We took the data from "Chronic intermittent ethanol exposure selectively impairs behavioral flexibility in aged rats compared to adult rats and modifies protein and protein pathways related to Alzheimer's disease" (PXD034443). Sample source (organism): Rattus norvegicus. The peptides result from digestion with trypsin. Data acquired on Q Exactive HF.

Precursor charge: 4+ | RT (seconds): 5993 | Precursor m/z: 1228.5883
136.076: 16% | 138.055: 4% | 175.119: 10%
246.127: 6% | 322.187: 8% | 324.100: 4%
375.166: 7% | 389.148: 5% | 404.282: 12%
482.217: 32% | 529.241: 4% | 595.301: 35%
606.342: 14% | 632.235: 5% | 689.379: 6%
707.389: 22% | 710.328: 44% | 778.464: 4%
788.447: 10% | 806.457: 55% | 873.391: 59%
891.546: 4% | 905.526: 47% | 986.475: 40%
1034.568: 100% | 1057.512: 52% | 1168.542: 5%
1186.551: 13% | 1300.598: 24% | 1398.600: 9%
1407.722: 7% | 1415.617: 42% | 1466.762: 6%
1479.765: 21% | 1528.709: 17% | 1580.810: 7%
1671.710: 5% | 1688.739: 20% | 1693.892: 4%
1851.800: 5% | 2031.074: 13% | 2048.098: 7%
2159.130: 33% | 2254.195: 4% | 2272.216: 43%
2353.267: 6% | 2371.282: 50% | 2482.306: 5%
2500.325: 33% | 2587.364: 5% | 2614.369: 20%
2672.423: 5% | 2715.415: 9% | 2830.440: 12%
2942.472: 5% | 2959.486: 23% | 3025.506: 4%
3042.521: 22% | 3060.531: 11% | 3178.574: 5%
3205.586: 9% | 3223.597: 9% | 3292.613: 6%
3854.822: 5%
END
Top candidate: [+304.2071]-VSDTVVEPYNATLSIHQLVENTDETYC[+57.0215]IDNEALYDIC[+57.0215]FR - almost certain
Calculated monoisotopic mass: 4910.3227 Da; From protein: Tubulin beta-3 chain (Tubb3, Q4QRB4); Residues the ladder does not order: S2-D3, P8-N10, S14-H16
What each peak is: 175.119 y1 +R, 322.187 y2 +F, 482.217 y3 +C[+57.0215], 595.301 y4 +I, 710.328 y5 +D, 873.391 y6 +Y, 986.475 y7 +L, 1057.512 y8 +A, 1186.551 y9 +E, 1300.598 y10 +N, 1415.617 y11 +D, 1528.709 y12 +I, 1688.739 y13 +C[+57.0215], 1851.800 y14 +Y, 1168.542 y29+++, 404.282 b1 +[+304.2071]-V, 606.342 b3 +SD, 707.389 b4 +T, 806.457 b5 +V, 905.526 b6 +V, 1034.568 b7 +E, 1479.765 b11, 1580.810 b12 +T, 1693.892 b13 +L, 2031.074 b16 +SIH, 2159.130 b17 +Q, 2272.216 b18 +L, 2371.282 b19 +V, 2500.325 b20 +E, 2614.369 b21 +N, 2715.415 b22 +T, 2830.440 b23 +D, 2959.486 b24 +E, 3060.531 b25 +T, 3223.597 b26 +Y, 3854.822 b31, 1398.600 y11-NH3, 1671.710 y13-NH3, 689.379 b4-H2O, 788.447 b5-H2O, 2254.195 b18-H2O, 2353.267 b19-H2O, 2482.306 b20-H2O, 2942.472 b24-NH3, 3042.521 b25-H2O, 3205.586 b26-H2O, 778.464 a5, 324.100 int. YC[+57.0215], 375.166 int. PYN, 389.148 int. C[+57.0215]ID, 136.076 imm Y